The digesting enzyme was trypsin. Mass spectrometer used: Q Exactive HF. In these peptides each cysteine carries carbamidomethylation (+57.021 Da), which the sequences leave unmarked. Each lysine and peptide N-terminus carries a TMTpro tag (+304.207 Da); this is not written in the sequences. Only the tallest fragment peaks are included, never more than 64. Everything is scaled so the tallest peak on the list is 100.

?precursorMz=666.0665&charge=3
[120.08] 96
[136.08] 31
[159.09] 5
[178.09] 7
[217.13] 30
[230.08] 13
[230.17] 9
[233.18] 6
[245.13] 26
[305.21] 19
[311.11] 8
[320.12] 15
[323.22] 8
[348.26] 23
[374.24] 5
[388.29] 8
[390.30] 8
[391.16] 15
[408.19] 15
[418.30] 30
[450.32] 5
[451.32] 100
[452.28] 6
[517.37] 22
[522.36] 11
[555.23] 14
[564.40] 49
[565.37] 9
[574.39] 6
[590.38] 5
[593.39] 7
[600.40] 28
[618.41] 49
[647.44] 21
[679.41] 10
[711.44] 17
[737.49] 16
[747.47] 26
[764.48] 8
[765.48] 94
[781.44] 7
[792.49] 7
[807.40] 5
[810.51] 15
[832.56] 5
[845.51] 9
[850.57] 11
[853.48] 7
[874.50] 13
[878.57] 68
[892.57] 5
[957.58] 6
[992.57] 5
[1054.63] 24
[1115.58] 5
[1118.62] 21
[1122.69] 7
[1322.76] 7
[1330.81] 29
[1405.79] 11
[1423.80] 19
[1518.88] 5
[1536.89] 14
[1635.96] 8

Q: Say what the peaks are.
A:
* 120.08 = F immonium
* 136.08 = Y immonium
* 217.13 = int. PF-CO
* 245.13 = int. PF
* 305.21 = tag ion
* 311.11 = int. YM[+15.9949]
* 390.30 = a1
* 408.19 = int. PFY
* 418.30 = b1
* 451.32 = y1
* 517.37 = b2
* 555.23 = int. PFYM[+15.9949]
* 564.40 = y2
* 600.40 = b3-H2O
* 618.41 = b3
* 647.44 = y3-CH4SO
* 711.44 = y3
* 737.49 = a4
* 747.47 = b4-H2O
* 765.48 = b4
* 781.44 = y10-NH3++
* 810.51 = y4-CH4SO
* 850.57 = a5
* 874.50 = y4
* 878.57 = b5
* 957.58 = y5-CH4SO
* 1054.63 = y6-CH4SO
* 1118.62 = y6
* 1122.69 = b7

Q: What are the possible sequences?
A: IVTFIPFYM[+15.9949]IK (99%)